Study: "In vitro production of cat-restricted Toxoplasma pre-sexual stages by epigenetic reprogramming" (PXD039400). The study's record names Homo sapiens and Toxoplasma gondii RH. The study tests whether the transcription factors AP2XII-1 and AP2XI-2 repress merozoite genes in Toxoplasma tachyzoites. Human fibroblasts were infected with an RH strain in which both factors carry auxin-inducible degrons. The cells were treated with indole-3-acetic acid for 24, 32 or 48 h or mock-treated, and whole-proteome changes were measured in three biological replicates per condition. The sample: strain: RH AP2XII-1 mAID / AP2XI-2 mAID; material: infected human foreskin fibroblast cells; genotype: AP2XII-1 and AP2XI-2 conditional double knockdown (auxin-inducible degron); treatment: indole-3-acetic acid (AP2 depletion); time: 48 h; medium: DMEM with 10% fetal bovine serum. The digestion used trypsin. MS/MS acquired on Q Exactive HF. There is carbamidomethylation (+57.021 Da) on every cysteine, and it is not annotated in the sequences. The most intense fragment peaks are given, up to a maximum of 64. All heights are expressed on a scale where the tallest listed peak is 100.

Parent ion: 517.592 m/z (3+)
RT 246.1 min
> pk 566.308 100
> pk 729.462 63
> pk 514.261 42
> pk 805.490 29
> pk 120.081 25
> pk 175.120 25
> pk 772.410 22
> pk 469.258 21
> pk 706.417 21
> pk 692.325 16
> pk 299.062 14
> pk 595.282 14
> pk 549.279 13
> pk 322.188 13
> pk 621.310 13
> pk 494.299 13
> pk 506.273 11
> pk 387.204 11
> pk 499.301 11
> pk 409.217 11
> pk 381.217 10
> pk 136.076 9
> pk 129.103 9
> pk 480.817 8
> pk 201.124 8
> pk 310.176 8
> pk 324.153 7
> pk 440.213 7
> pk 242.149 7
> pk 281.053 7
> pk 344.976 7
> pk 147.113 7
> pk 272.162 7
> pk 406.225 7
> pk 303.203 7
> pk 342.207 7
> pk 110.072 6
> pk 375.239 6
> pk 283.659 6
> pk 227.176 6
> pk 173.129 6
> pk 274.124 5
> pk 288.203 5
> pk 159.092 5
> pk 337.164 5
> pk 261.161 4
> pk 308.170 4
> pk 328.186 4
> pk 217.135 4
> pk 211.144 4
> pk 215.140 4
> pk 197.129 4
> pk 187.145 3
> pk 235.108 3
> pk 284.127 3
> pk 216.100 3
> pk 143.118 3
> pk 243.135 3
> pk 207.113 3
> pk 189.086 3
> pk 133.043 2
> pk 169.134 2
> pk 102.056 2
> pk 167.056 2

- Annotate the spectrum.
  y1 175.12; y2 322.19; y3 469.26; y4 566.31; y4^2+ 283.66; b3 272.16; b4 409.22; y4-NH3 549.28; internal GIH 308.17; immonium E 102.06; immonium H 110.07; immonium F 120.08; immonium W 159.09

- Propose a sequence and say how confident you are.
  TGIHWFENPFFR
Confidence: 0.99

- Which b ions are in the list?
  b3 and b4.